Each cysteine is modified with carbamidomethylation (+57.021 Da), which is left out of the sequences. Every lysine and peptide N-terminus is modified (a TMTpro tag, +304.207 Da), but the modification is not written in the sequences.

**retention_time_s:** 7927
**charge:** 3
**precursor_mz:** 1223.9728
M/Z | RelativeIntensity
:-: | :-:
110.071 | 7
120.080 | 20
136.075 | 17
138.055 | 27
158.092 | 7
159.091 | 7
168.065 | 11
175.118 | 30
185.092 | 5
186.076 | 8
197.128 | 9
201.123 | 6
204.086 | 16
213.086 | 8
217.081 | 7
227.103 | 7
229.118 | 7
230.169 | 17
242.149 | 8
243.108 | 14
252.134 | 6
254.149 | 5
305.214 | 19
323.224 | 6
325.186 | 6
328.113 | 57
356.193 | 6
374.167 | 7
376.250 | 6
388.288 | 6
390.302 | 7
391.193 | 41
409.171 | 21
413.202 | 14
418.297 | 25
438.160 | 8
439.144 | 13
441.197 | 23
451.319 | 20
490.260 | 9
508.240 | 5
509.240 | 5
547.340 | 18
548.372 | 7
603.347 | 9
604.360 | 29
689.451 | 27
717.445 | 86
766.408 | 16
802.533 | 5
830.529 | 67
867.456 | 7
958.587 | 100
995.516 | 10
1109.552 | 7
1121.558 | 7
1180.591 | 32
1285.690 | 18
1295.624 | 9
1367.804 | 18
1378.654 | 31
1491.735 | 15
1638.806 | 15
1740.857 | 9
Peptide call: LEGLIQPDDLINQLTFIM[Oxidation]DANQTYLVSER - confident
Formula: C156[13C]7H262N38[15N]2O53S | Error: +0.9 ppm | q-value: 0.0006 | Protein: FAS-associated factor 2 (Faf2, Q3TDN2) | Position in protein: 249-277 | Protein's organism: Mus musculus | Order not fixed by the main ion series: P7-D9, L10-M18, S27-E28
Identified fragments:
m/z 175.118: y1
m/z 391.193: y3
m/z 490.260: y4
m/z 603.347: y5
m/z 766.408: y6
m/z 867.456: y7
m/z 995.516: y8
m/z 1109.552: y9
m/z 1180.591: y10
m/z 1295.624: y11
m/z 418.297: b1
m/z 547.340: b2
m/z 604.360: b3
m/z 717.445: b4
m/z 830.529: b5
m/z 958.587: b6
m/z 1285.690: b9
m/z 158.092: y1-NH3
m/z 374.167: y3-NH3
m/z 1378.654: y12-CH4SO
m/z 1491.735: y13-CH4SO
m/z 1638.806: y14-CH4SO
m/z 390.302: a1
m/z 689.451: a4
m/z 802.533: a5
m/z 185.092: PD-CO internal
m/z 201.123: DL-CO internal
m/z 213.086: PD internal
m/z 217.081: SE internal
m/z 229.118: DL internal
m/z 242.149: IQ internal
m/z 243.108: NQ internal
m/z 328.113: PDD internal
m/z 356.193: INQ internal
m/z 441.197: PDDL internal
m/z 509.240: TFIM[Oxidation] internal
m/z 120.080: imm. F
m/z 136.075: imm. Y
m/z 305.214: cleaved tag

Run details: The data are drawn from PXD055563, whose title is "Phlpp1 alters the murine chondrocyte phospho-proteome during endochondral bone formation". The sample derives from Mus musculus. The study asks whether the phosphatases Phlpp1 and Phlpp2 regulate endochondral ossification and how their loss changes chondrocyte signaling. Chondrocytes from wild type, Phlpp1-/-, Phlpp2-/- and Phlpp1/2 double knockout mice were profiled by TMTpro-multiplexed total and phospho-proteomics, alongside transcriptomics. Sample details: material: chondrocytes; extract: total protein (unenriched); fraction: 09. The peptides result from digestion with trypsin. Mass spectrometer: Orbitrap Fusion Lumos.